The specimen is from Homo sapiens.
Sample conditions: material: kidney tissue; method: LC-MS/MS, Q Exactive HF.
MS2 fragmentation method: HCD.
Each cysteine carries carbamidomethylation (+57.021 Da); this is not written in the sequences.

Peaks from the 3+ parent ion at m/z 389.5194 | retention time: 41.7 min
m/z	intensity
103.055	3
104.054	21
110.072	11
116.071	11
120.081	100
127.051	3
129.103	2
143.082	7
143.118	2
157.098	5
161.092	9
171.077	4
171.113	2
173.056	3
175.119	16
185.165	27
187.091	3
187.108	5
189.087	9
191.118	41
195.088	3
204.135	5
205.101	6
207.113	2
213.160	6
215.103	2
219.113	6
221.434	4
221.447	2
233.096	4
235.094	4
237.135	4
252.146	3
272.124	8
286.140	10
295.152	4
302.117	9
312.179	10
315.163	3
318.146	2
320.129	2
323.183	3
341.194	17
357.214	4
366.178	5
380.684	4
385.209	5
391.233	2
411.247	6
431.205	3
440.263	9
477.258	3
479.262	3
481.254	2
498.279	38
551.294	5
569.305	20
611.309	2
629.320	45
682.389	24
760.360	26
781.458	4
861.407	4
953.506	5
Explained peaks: y1 +R at 175.119 | y2 +H at 312.179 | y3 +V at 411.247 | y4 +S at 498.279 | y5 +M at 629.320 | y5++ at 315.163 | y6 +M at 760.360 | y6++ at 380.684 | y7 +T at 861.407 | y7++ at 431.205 | b2 +AF at 219.113 | y2-NH3 at 295.152 | y4-NH3 at 481.254 | y5-H2O at 611.309 | a2 at 191.118 | ST-CO internal at 161.092 | ST-H2O internal at 171.077 | SV internal at 187.108 | ST internal at 189.087 | TM-CO internal at 205.101 | TM internal at 233.096 | VH internal at 237.135 | STM-H2O internal at 302.117 | STM internal at 320.129 | imm(M) at 104.054 | imm(H) at 110.072 | imm(F) at 120.081
ID: AFSTMMSVHR
Estimated probability: 0.99
PTMs: none
Calculated monoisotopic mass: 1165.5372 Da
Share of listed intensity explained: 63%
Cleavages seen: 8 of 9
Taxon: Homo sapiens
Residues the ladder does not order: A1-F2